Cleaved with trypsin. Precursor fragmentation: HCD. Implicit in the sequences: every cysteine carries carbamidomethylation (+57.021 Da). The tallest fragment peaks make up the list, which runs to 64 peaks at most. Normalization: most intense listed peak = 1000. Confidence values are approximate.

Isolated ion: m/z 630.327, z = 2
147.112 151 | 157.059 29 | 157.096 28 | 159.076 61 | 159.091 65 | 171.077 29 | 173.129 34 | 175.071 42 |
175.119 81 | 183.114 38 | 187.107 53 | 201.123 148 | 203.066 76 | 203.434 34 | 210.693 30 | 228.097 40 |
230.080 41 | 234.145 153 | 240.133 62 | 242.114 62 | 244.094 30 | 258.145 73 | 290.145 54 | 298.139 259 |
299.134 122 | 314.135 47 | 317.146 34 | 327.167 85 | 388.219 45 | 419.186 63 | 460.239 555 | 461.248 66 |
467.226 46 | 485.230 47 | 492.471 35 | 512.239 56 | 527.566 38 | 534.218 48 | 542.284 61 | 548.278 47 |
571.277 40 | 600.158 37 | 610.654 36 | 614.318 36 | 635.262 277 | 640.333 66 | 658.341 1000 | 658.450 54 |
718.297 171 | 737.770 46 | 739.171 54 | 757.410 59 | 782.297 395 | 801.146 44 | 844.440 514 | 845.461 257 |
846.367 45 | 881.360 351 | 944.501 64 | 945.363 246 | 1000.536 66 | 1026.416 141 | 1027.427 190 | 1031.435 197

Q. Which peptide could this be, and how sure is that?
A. ASTGVSVPTPSEK, probability 99%

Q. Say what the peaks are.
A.
y6	658.34
y4	460.24
y8	844.44
y1	147.11
b4-H2O	299.13
y2-H2O	258.15
y6-H2O	640.33
y10	1000.54
b3-H2O	242.11
y11-H2O(2+)	542.28
b2	159.08
y7	757.41
PSE internal	314.14
b6-H2O	485.23
b4	317.15
Probable second peptide in the scan: DSLYM(+15.99)TDEDR/2 at m/z 630.76, with y1 175.12, b2 203.07, y2 290.15, y3 419.19, y4 534.22, y5 635.26, y6 782.30, y7 945.36